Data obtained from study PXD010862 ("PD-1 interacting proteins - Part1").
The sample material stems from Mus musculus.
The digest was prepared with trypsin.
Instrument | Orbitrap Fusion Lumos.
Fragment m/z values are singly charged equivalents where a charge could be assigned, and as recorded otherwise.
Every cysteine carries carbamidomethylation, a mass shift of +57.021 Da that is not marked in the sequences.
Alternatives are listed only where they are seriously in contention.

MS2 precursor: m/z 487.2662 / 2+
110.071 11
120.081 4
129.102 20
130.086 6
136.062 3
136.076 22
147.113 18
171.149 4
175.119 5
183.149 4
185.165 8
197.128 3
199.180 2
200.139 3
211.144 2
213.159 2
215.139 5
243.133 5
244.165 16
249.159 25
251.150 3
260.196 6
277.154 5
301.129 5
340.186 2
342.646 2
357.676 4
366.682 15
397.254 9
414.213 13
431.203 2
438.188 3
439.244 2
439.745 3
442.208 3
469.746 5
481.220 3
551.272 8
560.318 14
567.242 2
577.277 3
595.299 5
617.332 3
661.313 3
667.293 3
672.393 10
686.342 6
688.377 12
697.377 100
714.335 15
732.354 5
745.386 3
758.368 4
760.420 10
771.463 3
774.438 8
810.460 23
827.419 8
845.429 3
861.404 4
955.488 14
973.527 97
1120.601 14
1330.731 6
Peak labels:
147.113: y1 +K
260.196: y2 +I
397.254: y3 +H
560.318: y4 +Y
697.377: y5 +H
810.460: y6 +L
277.154: b2 +YL
414.213: b3 +H
577.277: b4 +Y
714.335: b5 +H
827.419: b6 +I
129.102: y1-H2O
130.086: y1-NH3
249.159: a2
686.342: a5
973.527: prec
251.150: LH internal
301.129: HY internal
438.188: HYH internal
551.272: LHYH internal
110.071: immonium H
136.076: immonium Y
Ranked matches:
1. YLHYHIK (near certain)
Precursor error: -0.3 ppm; Intensity explained: 66%; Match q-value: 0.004; Protein match: Actin-related protein 2/3 complex subunit 2 (Arpc2, Q9CVB6); Residues: 250-256; Taxon: Mus musculus; Measured neutral mass: 972.518 Da; Peptide ends: one end was not made by the enzyme